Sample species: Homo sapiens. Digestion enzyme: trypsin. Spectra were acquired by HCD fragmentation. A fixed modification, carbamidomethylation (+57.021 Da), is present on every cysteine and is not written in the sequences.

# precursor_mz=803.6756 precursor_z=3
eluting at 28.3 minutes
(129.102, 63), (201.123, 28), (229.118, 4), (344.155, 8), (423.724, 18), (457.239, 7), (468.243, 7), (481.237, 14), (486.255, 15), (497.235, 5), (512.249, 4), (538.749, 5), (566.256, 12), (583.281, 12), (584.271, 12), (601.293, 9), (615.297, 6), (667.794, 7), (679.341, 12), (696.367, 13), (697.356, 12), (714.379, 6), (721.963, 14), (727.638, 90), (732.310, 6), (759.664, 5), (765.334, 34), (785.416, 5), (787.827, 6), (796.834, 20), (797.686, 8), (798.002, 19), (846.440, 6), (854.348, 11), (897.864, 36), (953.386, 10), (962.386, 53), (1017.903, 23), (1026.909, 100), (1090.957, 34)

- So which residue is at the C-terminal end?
  Arginine, R.

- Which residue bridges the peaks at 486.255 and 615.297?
  Gap 129.042: glutamate (E), residue mass 129.043.

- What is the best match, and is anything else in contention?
  DIKEESDEEEEDDEESGRLR [99%]

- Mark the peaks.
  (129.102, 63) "none", (201.123, 28) "a2", (229.118, 4) "b2", (344.155, 8) "none", (423.724, 18) "y7++", (457.239, 7) "none", (468.243, 7) "b4-H2O", (481.237, 14) "y8++", (486.255, 15) "b4", (497.235, 5) "none", (512.249, 4) "none", (538.749, 5) "y9++", (566.256, 12) "none", (583.281, 12) "none", (584.271, 12) "none", (601.293, 9) "none", (615.297, 6) "b5", (667.794, 7) "y11++", (679.341, 12) "none", (696.367, 13) "none", (697.356, 12) "none", (714.379, 6) "none", (721.963, 14) "none", (727.638, 90) "y18+++", (732.310, 6) "y12++", (759.664, 5) "none", (765.334, 34) "y19+++", (785.416, 5) "none", (787.827, 6) "y13-H2O++", (796.834, 20) "y13++", (797.686, 8) "none", (798.002, 19) "precursor-NH3+++", (846.440, 6) "y7", (854.348, 11) "y14++", (897.864, 36) "y15++", (953.386, 10) "y16-H2O++", (962.386, 53) "y16++", (1017.903, 23) "y17-H2O++", (1026.909, 100) "y17++", (1090.957, 34) "y18++"